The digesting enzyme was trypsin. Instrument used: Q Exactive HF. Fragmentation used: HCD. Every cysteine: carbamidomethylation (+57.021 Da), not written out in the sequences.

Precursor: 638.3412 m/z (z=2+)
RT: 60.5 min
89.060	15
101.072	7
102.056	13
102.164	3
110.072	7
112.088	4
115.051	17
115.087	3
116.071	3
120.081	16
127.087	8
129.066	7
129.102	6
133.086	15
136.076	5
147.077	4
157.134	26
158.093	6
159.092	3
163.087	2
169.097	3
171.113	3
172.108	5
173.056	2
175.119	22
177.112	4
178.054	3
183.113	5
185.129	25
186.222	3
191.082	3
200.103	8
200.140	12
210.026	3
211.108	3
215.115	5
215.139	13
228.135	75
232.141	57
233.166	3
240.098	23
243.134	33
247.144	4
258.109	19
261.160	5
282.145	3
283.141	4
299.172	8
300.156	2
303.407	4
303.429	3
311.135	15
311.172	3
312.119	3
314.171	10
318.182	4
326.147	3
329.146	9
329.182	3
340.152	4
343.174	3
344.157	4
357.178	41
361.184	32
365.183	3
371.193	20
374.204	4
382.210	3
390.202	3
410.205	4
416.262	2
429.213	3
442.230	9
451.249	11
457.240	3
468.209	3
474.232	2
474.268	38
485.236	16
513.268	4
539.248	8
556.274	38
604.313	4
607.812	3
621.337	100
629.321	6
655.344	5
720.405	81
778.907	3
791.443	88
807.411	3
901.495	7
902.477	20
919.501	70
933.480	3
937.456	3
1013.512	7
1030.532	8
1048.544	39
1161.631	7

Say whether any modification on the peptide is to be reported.
Yes, namely carbamylation on the N-terminus.

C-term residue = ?
That is arginine (R).

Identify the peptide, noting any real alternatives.
[Carbamyl]-ALEQAVFLEGR (probable, 90%)

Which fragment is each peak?
immonium Q	101.072
immonium E	102.056
immonium R-NH3	112.088
b1	115.051
immonium F	120.081
y1-NH3	158.093
AV internal	171.113
QA-CO internal	172.108
y1	175.119
QA internal	200.103
a2	200.140
y2-NH3	215.115
LE-CO internal	215.139
b2	228.135
y2	232.141
FL-CO internal	233.166
EQ-H2O internal	240.098
LE internal	243.134
VF internal	247.144
EQ internal	258.109
FL internal	261.160
LEG-H2O internal	282.145
QAV internal	299.172
LEG internal	300.156
EQA-H2O internal	311.135
y5(2+)	311.172
AVF internal	318.182
EQA internal	329.146
a3	329.182
y3-H2O	343.174
y3-NH3	344.157
b3	357.178
y3	361.184
LEQ internal	371.193
FLE internal	390.202
LEQA internal	442.230
y8-H2O(2+)	451.249
y4-NH3	457.240
b4-NH3	468.209
y4	474.268
b4	485.236
b5-NH3	539.248
b5	556.274
y5-NH3	604.313
y5	621.337
b6	655.344
y6	720.405
y7	791.443
y8-H2O	901.495
y8-NH3	902.477
y8	919.501
y9-H2O	1030.532
y9	1048.544
y10	1161.631

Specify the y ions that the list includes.
y1, y2, y3, y4, y5, y6, y7, y8, y9 and y10.